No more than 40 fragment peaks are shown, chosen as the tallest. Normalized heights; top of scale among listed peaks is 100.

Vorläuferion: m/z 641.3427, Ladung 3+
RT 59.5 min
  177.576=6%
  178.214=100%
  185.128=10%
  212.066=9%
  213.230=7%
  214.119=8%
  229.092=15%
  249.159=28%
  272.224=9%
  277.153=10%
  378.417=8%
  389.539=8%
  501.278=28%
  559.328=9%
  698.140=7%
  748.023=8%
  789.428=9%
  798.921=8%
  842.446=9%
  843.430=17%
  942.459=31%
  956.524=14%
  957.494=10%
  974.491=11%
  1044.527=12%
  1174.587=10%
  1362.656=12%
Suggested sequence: YIAIVSTTVETK[GG]EPEK
ID confidence: 45%
Lower-ranked matches: YIAIVSTTVETKEPEK[GG] (prob. 45%)
Localization is not certain.
Protein: Rab GDP dissociation inhibitor beta (GDI2, P50395)
Location: 349-364
Marked peaks, taking the likeliest candidate: 974.491: y7, 1174.587: y9 +TV, 1362.656: y11 +ST, 277.153: b2 +YI, 249.159: a2

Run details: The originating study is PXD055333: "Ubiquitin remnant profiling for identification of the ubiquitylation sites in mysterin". Source organism: Homo sapiens. Sample details: strain: HEK293T; material: cells; genotype: mysterin ATPase mutant (K2426A/K2775A) overexpression; extract: K-ε-GG ubiquitin remnant peptide enrichment. Digestion enzyme: trypsin. Instrument = Orbitrap Fusion Lumos; fragmentation = HCD.